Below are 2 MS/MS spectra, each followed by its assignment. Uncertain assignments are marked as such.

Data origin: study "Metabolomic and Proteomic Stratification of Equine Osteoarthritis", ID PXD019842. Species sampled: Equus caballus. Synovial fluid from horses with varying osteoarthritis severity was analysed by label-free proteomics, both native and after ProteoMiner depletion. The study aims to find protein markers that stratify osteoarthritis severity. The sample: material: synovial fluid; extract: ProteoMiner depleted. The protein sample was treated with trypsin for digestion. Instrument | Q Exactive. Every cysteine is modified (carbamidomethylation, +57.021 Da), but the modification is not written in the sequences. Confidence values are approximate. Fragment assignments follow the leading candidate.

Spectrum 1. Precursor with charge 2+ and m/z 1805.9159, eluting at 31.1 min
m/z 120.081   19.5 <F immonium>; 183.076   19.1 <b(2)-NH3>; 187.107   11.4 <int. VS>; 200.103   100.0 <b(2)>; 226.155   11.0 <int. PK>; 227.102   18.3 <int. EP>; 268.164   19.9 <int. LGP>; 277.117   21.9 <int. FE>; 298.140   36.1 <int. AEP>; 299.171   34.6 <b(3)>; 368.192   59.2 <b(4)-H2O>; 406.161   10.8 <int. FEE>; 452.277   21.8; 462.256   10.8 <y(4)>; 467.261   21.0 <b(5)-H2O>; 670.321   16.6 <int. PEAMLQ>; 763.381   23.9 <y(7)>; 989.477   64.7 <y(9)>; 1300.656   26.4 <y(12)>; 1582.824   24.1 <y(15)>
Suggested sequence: AQVSVFEEGAEPEAMLQVLGPKPTLPEATEDTVK 60%; something unlisted 40%

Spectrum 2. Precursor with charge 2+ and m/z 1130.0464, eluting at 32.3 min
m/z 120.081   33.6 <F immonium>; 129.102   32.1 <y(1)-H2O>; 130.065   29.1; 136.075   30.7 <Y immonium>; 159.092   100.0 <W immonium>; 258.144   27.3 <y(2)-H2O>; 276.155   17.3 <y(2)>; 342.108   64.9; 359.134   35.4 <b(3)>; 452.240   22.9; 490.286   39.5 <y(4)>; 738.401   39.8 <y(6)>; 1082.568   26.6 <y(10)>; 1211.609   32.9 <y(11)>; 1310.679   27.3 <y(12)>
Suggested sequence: WGDAGAEYVVESTGVFTTLEK 90%
Mods: none | Molecular formula: C102H151N23O35 | Precursor mass error: +1.7 ppm